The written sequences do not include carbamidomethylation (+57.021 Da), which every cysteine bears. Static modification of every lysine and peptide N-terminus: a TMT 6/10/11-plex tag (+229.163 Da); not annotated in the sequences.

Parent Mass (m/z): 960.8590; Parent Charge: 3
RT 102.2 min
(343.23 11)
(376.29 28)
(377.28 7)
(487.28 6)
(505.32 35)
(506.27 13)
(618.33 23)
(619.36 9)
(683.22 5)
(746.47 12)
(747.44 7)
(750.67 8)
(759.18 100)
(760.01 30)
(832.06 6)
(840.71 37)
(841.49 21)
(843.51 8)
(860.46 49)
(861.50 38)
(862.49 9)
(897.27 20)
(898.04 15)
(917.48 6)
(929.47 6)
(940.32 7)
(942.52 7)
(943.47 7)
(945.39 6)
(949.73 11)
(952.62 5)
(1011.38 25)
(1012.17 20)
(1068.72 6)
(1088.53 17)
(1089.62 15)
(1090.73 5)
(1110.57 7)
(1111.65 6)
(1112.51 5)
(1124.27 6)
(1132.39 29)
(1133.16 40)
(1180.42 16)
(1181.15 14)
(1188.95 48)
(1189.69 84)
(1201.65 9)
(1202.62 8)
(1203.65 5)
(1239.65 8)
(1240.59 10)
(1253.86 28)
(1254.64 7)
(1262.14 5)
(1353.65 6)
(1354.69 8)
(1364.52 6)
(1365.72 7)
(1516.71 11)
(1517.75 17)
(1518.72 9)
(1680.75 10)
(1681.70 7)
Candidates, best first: {"IPTVNENLENYYLEVNQLEK": "almost certain, 99%"}
Modified residues: only the fixed ones | Elemental formula: C124[13C]8H208N28[15N]2O41 | Matched intensity: 53% | Protein: Lumican (LUM, P51884)
Fragment matches: 376.29 [y1], 505.32 [y2], 618.33 [y3], 746.47 [y4], 860.46 [y5], 1088.53 [y7], 1201.65 [y8], 343.23 [b1], 1110.57 [b8], 1239.65 [b9], 1353.65 [b10], 1516.71 [b11], 759.18 [b11^2], 840.71 [b12^2], 897.27 [b13^2], 1011.38 [b15^2], 1132.39 [b17^2], 1188.95 [b18^2], 487.28 [y2-18], 843.51 [y5-17], 952.62 [b14-18^2], 377.28 [y1 M+1], 506.27 [y2 M+1], 619.36 [y3 M+1], 747.44 [y4 M+1], 1089.62 [y7 M+1], 1111.65 [b8 M+1], 1202.62 [y8 M+1]

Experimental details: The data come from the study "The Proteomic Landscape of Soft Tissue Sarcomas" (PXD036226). The sample was prepared from Homo sapiens. Conditions of this sample: material: formalin-fixed paraffin-embedded tumour tissue; clinical group: soft tissue sarcoma; mixed: 10 sarcoma patient samples plus pooled reference; fraction: high-pH fraction 05. For digestion, trypsin was used. Fragmentation was carried out by CID, with Orbitrap Fusion Lumos as the instrument. Low-resolution MS/MS; allow 0.5 m/z on fragment masses.